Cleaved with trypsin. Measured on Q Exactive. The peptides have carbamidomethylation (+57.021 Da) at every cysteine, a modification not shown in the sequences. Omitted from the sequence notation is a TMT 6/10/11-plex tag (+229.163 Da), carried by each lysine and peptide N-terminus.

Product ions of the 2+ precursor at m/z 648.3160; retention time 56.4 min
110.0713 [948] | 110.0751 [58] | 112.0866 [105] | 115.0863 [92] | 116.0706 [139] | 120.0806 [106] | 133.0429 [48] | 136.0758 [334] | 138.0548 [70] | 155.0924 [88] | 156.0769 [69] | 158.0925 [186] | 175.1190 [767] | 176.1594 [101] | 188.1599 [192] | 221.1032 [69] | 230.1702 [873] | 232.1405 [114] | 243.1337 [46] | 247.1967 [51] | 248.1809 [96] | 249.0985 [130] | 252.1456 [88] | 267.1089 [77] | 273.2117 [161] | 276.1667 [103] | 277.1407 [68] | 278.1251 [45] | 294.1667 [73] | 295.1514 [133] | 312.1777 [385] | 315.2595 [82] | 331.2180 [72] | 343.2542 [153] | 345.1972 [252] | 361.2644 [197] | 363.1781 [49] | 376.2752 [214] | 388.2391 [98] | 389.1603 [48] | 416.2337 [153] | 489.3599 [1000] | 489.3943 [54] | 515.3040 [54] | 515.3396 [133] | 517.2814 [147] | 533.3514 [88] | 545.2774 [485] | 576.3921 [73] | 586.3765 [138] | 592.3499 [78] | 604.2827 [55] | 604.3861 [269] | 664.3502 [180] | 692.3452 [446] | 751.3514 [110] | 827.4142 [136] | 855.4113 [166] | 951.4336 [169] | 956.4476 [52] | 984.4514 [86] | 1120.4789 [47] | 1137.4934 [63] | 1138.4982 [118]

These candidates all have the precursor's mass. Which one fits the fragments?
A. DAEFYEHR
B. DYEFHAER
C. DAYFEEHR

Pick A, DAEFYEHR. For the b and y ions, the match counts are 11 for A, 3 for B and 7 for C.

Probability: 0.99
Fragment annotation:
mz,ion
175.1190,y1
312.1777,y2
604.2827,y4
751.3514,y5
951.4336,y7
345.1972,b1
416.2337,b2
545.2774,b3
692.3452,b4
855.4113,b5
984.4514,b6
158.0925,y1-NH3
294.1667,y2-H2O
295.1514,y2-NH3
388.2391,a2
517.2814,a3
664.3502,a4
827.4142,a5
249.0985,int(EH-H2O)
267.1089,int(EH)
110.0713,imm H
112.0866,imm R-NH3
120.0806,imm F
136.0758,imm Y
230.1702,tag ion